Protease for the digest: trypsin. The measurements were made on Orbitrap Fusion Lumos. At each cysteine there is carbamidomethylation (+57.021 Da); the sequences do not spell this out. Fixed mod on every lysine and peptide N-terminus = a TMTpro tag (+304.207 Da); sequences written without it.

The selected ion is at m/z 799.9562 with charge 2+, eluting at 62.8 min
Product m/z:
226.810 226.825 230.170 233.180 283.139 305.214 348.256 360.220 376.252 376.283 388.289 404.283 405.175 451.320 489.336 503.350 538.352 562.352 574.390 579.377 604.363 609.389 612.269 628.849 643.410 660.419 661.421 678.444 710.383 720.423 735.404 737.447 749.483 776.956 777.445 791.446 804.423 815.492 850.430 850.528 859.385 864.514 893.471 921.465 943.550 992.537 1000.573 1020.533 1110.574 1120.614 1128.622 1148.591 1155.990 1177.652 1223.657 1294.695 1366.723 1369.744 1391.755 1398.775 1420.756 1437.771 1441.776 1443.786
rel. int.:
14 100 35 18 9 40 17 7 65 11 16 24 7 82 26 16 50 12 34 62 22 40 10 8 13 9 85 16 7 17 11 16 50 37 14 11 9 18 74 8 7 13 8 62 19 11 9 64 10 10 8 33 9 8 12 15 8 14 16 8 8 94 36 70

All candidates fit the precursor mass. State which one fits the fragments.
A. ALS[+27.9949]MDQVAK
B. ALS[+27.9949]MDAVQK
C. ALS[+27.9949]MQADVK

The answer is B. The number of matched b and y ions is 11 for A, 15 for B and 9 for C.

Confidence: very likely
Interpreted peaks:
- 451.320: y1
- 579.377: y2
- 678.444: y3
- 749.483: y4
- 864.514: y5
- 1110.574: y7
- 1223.657: y8
- 376.252: b1
- 489.336: b2
- 604.363: b3
- 735.404: b4
- 850.430: b5
- 921.465: b6
- 1020.533: b7
- 1148.591: b8
- 562.352: y2-NH3
- 661.421: y3-NH3
- 348.256: a1
- 893.471: a6
- 992.537: a7
- 791.446: prec-NH3++
- 305.214: whole tag